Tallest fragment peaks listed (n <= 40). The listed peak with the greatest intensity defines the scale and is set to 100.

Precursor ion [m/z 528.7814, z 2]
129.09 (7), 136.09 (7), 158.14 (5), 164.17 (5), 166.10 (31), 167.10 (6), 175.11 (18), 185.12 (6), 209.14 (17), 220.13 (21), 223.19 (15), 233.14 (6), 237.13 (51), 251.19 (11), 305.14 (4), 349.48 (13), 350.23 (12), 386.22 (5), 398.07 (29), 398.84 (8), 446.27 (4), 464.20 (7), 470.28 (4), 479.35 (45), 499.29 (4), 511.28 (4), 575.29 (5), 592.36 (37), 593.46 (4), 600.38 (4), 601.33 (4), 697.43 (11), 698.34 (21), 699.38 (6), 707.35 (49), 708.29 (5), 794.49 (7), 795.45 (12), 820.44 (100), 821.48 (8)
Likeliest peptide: VHLDQAAFR
Confidence: 99%
Chemical formula: C47H73N15O13
Monoisotopic mass: 1055.5512 Da
Matched intensity: 63%
Backbone bonds with an ion: 6 of 8
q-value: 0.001
Annotated peaks: y1-NH3 at 158.14, y1 at 175.11, a2 at 209.14, b2-NH3 at 220.13, b2 at 237.13, y2-NH3 at 305.14, b3 at 350.23, y4-H2O at 446.27, y4 at 464.20, y8-H2O^2 at 470.28, y8^2 at 479.35, y5 at 592.36, y6 at 707.35, y6 M+1 at 708.29, y7 at 820.44, y7 M+1 at 821.48

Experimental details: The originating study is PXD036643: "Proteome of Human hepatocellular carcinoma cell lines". Species: Homo sapiens. Proteomic profiling of nine commonly used hepatocellular carcinoma cell lines, with each cell line's digest fractionated by high-pH reversed-phase chromatography into six fractions and analysed by data-dependent LC-MS/MS. The aim is a proteome overview of the cell lines and a spectral library for DIA quantification. The runs here are the six fractions of one replicate of the HCCLM3 cell line. The sample: run type: fraction series; strain: HCCLM3; material: cultured cells; health: hepatocellular carcinoma; medium: DMEM with 10% fetal bovine serum; extract: whole-cell lysate tryptic peptides, high-pH reversed-phase fractionated; fraction: 3. Digested with trypsin. Setup: Q Exactive HF, HCD. Low-resolution MS/MS; allow 0.5 m/z on fragment masses.